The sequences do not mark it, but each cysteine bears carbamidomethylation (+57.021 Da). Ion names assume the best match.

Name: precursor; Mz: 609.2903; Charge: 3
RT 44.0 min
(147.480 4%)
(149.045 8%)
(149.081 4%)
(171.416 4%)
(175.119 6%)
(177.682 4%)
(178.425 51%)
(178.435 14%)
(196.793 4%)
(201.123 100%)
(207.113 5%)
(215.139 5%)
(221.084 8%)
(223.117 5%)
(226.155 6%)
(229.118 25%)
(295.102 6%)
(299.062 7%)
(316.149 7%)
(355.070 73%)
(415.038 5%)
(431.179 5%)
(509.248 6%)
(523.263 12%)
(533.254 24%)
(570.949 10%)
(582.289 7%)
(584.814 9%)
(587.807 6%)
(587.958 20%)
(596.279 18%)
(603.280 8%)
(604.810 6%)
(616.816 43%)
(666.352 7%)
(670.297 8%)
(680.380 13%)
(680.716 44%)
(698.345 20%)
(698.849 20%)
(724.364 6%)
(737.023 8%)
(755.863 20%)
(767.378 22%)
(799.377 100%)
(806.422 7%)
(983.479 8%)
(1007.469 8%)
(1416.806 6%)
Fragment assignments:
ion	m/z
y1	175.119
y4	523.263
y5	670.297
y8	1007.469
y10^2+	616.816
y11^2+	698.345
y12^2+	755.863
y13^2+	799.377
y13^3+	533.254
y14^3+	570.949
b2	229.118
b3	316.149
b4	431.179
y10-64^2+	584.814
y13-64^2+	767.378
a2	201.123
parent-64^3+	587.958
parent-18^3+	603.280
int(PK)	226.155
y11^2+ isotope	698.849
Best match: DLSDYPKSLHM(ox)YANR (99%)
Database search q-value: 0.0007; From protein: Apolipoprotein B-100 (APOB, P04114); Taxon: Homo sapiens; Measured neutral mass: 1824.849 Da; Termini: one end was not made by the enzyme

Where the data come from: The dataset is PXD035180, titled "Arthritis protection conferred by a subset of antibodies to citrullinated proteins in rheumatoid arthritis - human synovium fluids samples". The sample was sourced from Homo sapiens. Experimental condition: material: synovial fluid, immunoprecipitated; clinical group: rheumatoid arthritis. Digestion enzyme: trypsin. Mass spectrometer Orbitrap Fusion Lumos, fragmentation HCD.